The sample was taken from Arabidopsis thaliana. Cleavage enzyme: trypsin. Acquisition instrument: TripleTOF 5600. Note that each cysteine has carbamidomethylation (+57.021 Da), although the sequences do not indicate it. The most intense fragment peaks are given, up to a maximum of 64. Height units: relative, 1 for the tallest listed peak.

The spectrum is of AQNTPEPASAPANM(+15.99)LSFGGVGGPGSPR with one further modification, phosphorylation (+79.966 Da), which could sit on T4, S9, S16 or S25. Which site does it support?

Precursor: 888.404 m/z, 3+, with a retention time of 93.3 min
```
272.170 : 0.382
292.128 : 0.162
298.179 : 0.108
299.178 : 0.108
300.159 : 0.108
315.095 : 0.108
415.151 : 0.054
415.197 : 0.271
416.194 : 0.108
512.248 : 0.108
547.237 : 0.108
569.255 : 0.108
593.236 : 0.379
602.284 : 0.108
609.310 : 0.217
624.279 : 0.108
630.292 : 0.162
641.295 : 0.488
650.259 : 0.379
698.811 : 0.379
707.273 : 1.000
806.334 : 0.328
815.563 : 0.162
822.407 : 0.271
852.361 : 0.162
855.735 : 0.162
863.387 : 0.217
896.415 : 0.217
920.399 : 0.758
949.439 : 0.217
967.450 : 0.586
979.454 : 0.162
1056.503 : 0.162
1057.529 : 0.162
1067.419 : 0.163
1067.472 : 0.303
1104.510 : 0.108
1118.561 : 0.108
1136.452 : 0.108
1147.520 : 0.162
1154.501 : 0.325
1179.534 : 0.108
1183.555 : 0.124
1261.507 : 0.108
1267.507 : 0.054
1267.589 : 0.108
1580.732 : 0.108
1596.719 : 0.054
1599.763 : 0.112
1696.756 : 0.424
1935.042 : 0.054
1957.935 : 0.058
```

The signal assigned to y6 at 650.259, y9 at 863.387 and y10 at 920.399 is compatible with S25 and not with S16. Evidence: y10 at 920.399, b10 at 967.450 and y17 at 1696.756. Fits S25. Does not fit S9. b6 at 641.295, y10 at 920.399 and b10 at 967.450 can be matched with the modification on S25, but not with it on T4. Modified at S25: AQNTPEPASAPANM(+15.99)LSFGGVGGPGS(+79.97)PR.

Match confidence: high
Annotated peaks: y2 = 272.17, int. SFG = 292.13, b4 = 415.20, b5 = 512.25, y7-H3PO4 = 609.31, int. PANM(+15.99)LS = 630.29, b6 = 641.30, y6 = 650.26, y14-H2O^2 = 698.81, prec-H3PO4^3 = 855.74, y9 = 863.39, b9 = 896.42, y10 = 920.40, b10-H2O = 949.44, b10 = 967.45, y11 = 1067.47, y12 = 1154.50, y25-H3PO4^2 = 1183.56, y13 = 1267.59, b16 = 1596.72, y17 = 1696.76